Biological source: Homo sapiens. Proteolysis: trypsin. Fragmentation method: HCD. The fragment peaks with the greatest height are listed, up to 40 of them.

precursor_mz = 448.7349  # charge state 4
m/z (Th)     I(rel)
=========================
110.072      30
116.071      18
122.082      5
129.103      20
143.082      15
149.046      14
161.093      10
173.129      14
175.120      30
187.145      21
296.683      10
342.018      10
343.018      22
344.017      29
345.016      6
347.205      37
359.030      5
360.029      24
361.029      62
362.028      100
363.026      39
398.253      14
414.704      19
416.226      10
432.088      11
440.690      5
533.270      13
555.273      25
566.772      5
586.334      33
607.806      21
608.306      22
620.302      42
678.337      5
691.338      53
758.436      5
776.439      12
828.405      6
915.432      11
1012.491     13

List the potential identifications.
STARLGPPPSHASADATR
ID confidence: high
Next best: -

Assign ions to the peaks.
H immonium = 110.072, a(2) = 161.093, y(1) = 175.120, y(3) = 347.205, int. ARLG = 398.253, y(8)^2 = 414.704, b(4) = 416.226, y(5) = 533.270, y(11)^2 = 555.273, b(6) = 586.334, y(6) = 620.302, y(7) = 691.338, y(8) = 828.405, y(9) = 915.432, y(10) = 1012.491

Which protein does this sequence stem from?
PWWP domain-containing DNA repair factor 3A (PWWP3A, Q2TAK8), residues 341 to 358.

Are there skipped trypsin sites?
missed=1; after R4.